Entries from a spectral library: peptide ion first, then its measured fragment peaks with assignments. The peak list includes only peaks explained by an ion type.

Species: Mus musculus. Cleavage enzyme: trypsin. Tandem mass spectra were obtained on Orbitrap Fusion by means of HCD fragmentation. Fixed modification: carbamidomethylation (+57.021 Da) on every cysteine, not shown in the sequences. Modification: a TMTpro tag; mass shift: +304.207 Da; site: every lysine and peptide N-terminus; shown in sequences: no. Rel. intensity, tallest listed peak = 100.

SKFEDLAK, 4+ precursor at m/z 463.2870
102.055	7	imm. E
120.081	30	imm. F
227.068	5	internal ED-H2O
245.077	2	internal ED
249.124	2	internal FE-CO
261.684	3	y2++
277.121	4	internal FE
305.217	14	intact tag
392.147	2	internal FED
392.249	7	b1
403.775	2	b2-H2O++
412.781	70	b2++
451.324	77	y1
486.316	38	b3++
522.362	51	y2
550.837	13	b4++
599.344	2	b5-H2O++
608.352	100	b5++
635.446	2	y3
664.894	4	b6++
750.469	3	y4
Estimated confidence: 0.99

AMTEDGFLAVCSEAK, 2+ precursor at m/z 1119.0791
305.216	69	intact tag
348.259	22	a1
376.254	75	b1
451.323	94	y1
507.295	46	b2
522.360	65	y2
737.384	39	b4
738.434	19	y4
852.413	100	b5
898.464	96	y5
909.433	43	b6
997.537	26	y6
1028.511	50	a7
1056.504	77	b7
1068.570	54	y7
1169.585	63	b8
1181.647	19	y8
1240.625	46	b9
1339.688	30	b10
1385.746	34	y10
Estimated confidence: 0.99

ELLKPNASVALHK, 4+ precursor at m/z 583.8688
110.071	24	imm. H
212.103	11	internal PN
283.141	9	internal PNA
294.694	46	y2++
305.215	14	intact tag
351.236	8	y3++
370.173	5	internal PNAS
386.756	5	y4++
434.258	12	b1
451.321	61	y1
546.870	100	b4++
588.381	39	y2
652.417	10	b6++
660.425	7	b3
687.936	10	b7++
701.466	12	y3
722.446	19	b8-H2O++
731.453	29	b8++
771.981	7	b9-H2O++
772.498	14	y4
780.987	15	b9++
816.505	35	b10++
873.047	8	b11++
1240.735	7	y9
Estimated confidence: 0.99

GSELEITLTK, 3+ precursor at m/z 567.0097
102.055	16	imm. E
187.144	15	internal IT-CO
197.129	13	internal IT-H2O
215.139	14	internal IT
225.124	3	internal EL-H2O
243.134	4	internal EL
305.215	7	intact tag
362.237	3	b1
374.749	4	y4-H2O++
449.269	4	b2
451.322	44	y1
550.318	4	a3
552.370	70	y2
560.302	2	b3-H2O
578.313	62	b3
647.443	2	y3-H2O
663.402	6	a4
665.453	16	y3
691.397	54	b4
748.492	4	y4-H2O
766.501	15	y4
792.444	11	a5
820.440	100	b5
933.523	8	b6
1016.559	16	b7-H2O
1034.566	4	b7
Estimated confidence: 0.99

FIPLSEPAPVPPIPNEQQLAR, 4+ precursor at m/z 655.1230
102.055	6	imm. E
141.102	4	internal PA-CO
169.097	16	internal PA
169.134	16	internal PV-CO
175.119	6	y1
183.149	12	internal IP-CO
195.113	5	internal PP
197.129	7	internal PV
211.144	7	internal IP
212.103	7	internal PN
217.082	3	internal SE
246.157	5	y2
266.150	9	internal PAP
305.215	3	intact tag
308.198	18	internal PPI
341.147	4	internal PNE
359.240	4	y3
365.219	12	internal PAPV
424.289	5	a1
427.220	3	internal PLSE
452.285	39	b1
462.273	9	internal PAPVP
469.206	2	internal PNEQ
469.740	5	y8-NH3++
478.253	23	y8++
487.295	7	y4
537.374	7	a2
565.369	100	b2
615.359	10	y5
631.848	43	y11++
644.413	3	b3-H2O
744.402	11	y6
747.511	4	a4
775.507	18	b4
841.415	2	y7-NH3
844.528	12	b5-H2O
858.446	19	y7
862.540	8	b5
938.471	6	y8-NH3
955.498	82	y8
973.571	5	b6-H2O
991.582	24	b6
1068.581	4	y9
1159.672	8	b8
1165.635	12	y10
1262.688	23	y11
Estimated confidence: 0.99